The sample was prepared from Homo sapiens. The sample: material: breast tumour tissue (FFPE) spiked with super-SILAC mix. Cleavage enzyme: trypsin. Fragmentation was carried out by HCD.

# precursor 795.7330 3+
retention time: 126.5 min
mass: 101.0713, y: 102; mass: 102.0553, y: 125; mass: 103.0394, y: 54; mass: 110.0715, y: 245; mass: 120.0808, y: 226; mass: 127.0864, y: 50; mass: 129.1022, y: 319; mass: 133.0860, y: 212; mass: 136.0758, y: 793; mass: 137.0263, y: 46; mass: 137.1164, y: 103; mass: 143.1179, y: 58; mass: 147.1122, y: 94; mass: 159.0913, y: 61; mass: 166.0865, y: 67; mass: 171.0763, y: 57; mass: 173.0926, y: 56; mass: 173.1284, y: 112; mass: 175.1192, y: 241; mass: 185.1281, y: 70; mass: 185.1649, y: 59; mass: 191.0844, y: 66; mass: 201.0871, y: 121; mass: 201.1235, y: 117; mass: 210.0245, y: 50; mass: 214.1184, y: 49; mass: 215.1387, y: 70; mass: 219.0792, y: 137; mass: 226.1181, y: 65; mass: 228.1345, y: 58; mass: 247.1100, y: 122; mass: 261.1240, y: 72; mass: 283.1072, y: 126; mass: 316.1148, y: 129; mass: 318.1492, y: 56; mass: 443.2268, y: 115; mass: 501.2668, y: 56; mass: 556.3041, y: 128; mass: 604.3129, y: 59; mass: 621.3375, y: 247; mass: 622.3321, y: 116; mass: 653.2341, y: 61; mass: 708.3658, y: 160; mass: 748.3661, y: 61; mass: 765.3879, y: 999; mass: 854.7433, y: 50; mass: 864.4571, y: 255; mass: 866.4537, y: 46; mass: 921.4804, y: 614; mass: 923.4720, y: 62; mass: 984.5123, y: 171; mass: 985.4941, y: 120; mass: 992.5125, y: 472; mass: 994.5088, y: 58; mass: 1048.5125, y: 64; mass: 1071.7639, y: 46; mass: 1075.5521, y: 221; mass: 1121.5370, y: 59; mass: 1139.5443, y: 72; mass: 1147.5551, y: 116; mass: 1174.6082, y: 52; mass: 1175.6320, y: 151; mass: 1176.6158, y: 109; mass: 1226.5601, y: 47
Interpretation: ANKEILDEAYVM[Oxidation]AGVGSPYVSR - 0.99
Monoisotopic mass: 2384.1682 Da
Mass error: +3.8 ppm
From protein: Receptor tyrosine-protein kinase erbB-2 (ERBB2, P04626)
Species: Homo sapiens
Observed mass: 2384.177 Da
Fragment ions:
  102.0553 immonium E
  136.0758 immonium Y
  173.0926 internal-EA-CO
  175.1192 y_1
  191.0844 internal-M[Oxidation]A-CO
  201.0871 internal-EA
  214.1184 internal-GVG
  219.0792 internal-M[Oxidation]A
  228.1345 internal-AGV
  247.1100 internal-VM[Oxidation]
  261.1240 internal-PY
  316.1148 internal-DEA
  318.1492 internal-VM[Oxidation]A
  443.2268 b_4
  556.3041 b_5
  604.3129 y_5-NH3
  621.3375 y_5
  708.3658 y_6
  748.3661 y_7-NH3
  765.3879 y_7
  864.4571 y_8
  921.4804 y_9
  984.5123 b_9
  992.5125 y_10
  1075.5521 y_11-CH4SO
  1121.5370 y_11-H2O
  1139.5443 y_11
  1147.5551 b_10